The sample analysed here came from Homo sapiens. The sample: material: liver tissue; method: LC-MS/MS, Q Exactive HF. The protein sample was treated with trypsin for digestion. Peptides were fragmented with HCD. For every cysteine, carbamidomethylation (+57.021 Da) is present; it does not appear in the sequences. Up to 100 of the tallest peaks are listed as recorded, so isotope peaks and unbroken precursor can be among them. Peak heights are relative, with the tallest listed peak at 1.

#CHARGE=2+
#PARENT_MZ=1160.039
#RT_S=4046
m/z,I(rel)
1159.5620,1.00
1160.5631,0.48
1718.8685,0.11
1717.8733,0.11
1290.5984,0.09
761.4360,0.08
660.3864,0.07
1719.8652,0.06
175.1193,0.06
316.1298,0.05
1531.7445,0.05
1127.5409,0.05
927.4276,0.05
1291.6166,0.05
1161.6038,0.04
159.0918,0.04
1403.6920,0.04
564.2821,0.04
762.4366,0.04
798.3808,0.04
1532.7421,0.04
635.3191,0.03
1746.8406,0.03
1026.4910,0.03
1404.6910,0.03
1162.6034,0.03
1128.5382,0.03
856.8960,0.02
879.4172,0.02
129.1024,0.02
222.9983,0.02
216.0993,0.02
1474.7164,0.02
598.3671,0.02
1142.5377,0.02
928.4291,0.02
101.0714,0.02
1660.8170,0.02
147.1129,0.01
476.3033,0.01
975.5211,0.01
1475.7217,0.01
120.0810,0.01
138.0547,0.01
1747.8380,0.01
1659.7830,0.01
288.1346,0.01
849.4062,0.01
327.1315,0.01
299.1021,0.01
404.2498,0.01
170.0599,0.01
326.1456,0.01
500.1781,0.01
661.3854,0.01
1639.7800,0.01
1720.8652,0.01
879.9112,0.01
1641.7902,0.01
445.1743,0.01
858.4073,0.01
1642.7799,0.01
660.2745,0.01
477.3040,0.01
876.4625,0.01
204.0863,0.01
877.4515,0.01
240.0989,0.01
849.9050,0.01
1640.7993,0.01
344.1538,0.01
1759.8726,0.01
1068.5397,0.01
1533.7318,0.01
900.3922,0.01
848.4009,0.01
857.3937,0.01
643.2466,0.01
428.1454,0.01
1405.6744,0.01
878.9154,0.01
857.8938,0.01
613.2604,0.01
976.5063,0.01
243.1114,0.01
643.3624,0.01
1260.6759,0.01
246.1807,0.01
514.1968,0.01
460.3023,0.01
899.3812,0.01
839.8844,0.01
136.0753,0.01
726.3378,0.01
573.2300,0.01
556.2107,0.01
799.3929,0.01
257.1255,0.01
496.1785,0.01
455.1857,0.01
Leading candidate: WEEQSQGAIYTVEYACSAVK - 99%
Modified residues: only the fixed ones
Calculated monoisotopic mass: 2318.0525 Da
Share of listed intensity explained: 25%
Bonds covered: 16 of 19
Observed mass: 2318.063 Da
Order not shown by the fragments: W1-E2, S5-Q6, S17-A18
Fragment ions: 147.11: y_1 | 246.18: y_2 | 404.25: y_4 | 564.28: y_5 | 635.32: y_6 | 798.38: y_7 | 927.43: y_8 | 1026.49: y_9 | 1127.54: y_10 | 1290.60: y_11 | 1403.69: y_12 | 1474.72: y_13 | 1531.74: y_14 | 1746.84: y_16 | 316.13: b_2 | 445.17: b_3 | 573.23: b_4 | 129.10: y_1-H2O | 1641.79: y_15-H2O | 556.21: b_4-NH3 | 288.13: a_2 | 216.10: internal-QS | 257.13: internal-QGA | 326.15: internal-QSQ-H2O | 344.15: internal-QSQ | 101.07: imm(Q) | 136.08: imm(Y) | 159.09: imm(W) | 928.43: y_8 13C | 1128.54: y_10 13C | 1404.69: y_12 13C | 1475.72: y_13 13C | 1532.74: y_14 13C | 1642.78: y_15-H2O 13C | 1747.84: y_16 13C